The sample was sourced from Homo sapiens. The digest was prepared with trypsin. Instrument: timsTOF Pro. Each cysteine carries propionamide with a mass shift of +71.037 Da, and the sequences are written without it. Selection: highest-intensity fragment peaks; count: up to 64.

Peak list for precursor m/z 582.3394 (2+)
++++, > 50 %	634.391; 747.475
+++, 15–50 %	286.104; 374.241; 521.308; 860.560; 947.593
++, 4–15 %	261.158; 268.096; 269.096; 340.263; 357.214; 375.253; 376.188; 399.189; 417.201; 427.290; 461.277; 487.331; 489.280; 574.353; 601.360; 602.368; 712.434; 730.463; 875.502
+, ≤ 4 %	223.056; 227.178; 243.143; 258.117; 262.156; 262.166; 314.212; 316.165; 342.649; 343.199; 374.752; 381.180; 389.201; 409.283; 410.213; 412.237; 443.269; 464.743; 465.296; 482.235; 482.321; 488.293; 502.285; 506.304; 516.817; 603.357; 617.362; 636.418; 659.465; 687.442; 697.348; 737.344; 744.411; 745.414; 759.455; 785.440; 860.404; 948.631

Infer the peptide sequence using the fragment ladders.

The uncharged mass of the precursor at m/z 582.3394 (2+) is 1162.664 Da.

Start at 19.018 (water plus a proton) and follow the y series from the C-terminus:
y2 261.158: +242.140 = a gap, perhaps E + L/I, or K + N
y3 374.241: +113.083 = L/I
y4 521.308: +147.067 = F
y5 634.391: +113.083 = L/I
y6 747.475: +113.084 = L/I
y7 860.560: +113.085 = L/I
y8 947.593: +87.033 = S
Delta mass, final y ion to intact peptide (MH+): 216.08 = a gap, perhaps D + T, or E + S

Partial sequence: <gap 216.08>SLLLFL<gap 242.140>. L is written for L/I.

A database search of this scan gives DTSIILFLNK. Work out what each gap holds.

Gap 216.08 -> DT (216.075)
Gap 242.140 -> NK (242.138)
The whole peptide comes to 1162.660 Da, against 1162.664 measured.

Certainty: 99%
Peak labels: y2-H2O (243.143), y2 (261.158), b3-H2O (286.104), y3-NH3 (357.214), y3 (374.241), a4 (389.201), b4-H2O (399.189), b4 (417.201), internal SIIL (427.290), y8-H2O++ (465.296), internal IILF (487.331), y4 (521.308), y5-NH3 (617.362), y5 (634.391), y6 (747.475), y7 (860.560), y8 (947.593)